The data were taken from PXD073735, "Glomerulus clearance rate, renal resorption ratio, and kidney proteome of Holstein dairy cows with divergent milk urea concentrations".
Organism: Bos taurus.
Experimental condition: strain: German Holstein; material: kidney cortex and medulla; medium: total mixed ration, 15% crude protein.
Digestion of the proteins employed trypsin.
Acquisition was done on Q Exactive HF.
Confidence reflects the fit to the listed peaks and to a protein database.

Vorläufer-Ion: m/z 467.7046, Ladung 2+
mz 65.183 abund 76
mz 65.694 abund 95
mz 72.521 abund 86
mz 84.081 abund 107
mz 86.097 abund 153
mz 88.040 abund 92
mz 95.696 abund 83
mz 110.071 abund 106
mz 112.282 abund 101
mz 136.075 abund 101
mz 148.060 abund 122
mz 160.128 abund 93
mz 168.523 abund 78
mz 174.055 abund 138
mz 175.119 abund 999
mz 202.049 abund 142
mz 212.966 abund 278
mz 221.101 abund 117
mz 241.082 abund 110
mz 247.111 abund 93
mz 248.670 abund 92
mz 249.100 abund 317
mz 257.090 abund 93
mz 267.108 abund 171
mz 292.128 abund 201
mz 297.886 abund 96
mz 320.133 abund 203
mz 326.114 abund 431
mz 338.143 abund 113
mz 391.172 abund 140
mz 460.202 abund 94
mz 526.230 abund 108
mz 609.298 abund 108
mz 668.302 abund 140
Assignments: 175.119: y_1 +R, 326.114: y_2 +C(triox), 526.230: y_4 +SL, 668.302: y_6 +AA, 267.108: b_2 +EH, 338.143: b_3 +A, 609.298: b_6 +ASL, 249.100: b_2-H2O, 320.133: b_3-H2O, 391.172: b_4-H2O, 86.097: imm. L/I, 110.071: imm. H
Peptide: EHAASLC(triox)R
Est. probability: 90%
Competing matches: none in contention
Modified residues: trioxidation on C7
Molecular formula: C35H59N13O15S
Theoretical neutral mass: 933.3974 Da
Precursor error: -3.0 ppm
Share of listed intensity explained: 55%
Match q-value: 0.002
Protein: COMM domain-containing protein 4 (COMMD4, Q5E9V6)